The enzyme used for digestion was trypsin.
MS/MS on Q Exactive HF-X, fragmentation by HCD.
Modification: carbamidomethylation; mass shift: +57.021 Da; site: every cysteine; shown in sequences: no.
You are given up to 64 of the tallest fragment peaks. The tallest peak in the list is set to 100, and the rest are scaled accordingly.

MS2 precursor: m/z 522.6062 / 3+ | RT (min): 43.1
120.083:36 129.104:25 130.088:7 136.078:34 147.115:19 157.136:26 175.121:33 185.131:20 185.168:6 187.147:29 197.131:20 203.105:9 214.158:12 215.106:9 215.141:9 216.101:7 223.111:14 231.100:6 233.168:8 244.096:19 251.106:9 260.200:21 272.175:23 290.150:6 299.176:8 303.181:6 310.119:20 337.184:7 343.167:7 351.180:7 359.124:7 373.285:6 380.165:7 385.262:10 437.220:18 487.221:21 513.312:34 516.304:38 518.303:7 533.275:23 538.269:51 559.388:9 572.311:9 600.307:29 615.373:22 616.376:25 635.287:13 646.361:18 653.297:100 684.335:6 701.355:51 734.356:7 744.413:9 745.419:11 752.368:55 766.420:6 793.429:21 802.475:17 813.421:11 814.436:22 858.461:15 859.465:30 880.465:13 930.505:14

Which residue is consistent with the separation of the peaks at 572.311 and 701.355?
Between the peaks lies a gap of 129.044, matching glutamate (E), for which the residue mass is 129.043.

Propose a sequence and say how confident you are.
1. TIKNDEIVDTFDR, almost certain, 99%

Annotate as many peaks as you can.
imm. F 120.083
y1 175.121
a2 187.147
b2-H2O 197.131
b2 215.141
y2 290.150
b6++ 351.180
internal-NDE 359.124
y3 437.220
internal-KNDE 487.221
y4 538.269
b5 572.311
y5-H2O 635.287
y5 653.297
b6-NH3 684.335
b6 701.355
y6-H2O 734.356
y6 752.368
b7 814.436
Probable co-eluting peptide: LANEVMIPR/2 at m/z 521.80, with b2 185.131, y2 272.175, b3 299.176, y3 385.262, y4 516.304, y5 615.373, y6 744.413, y7 858.461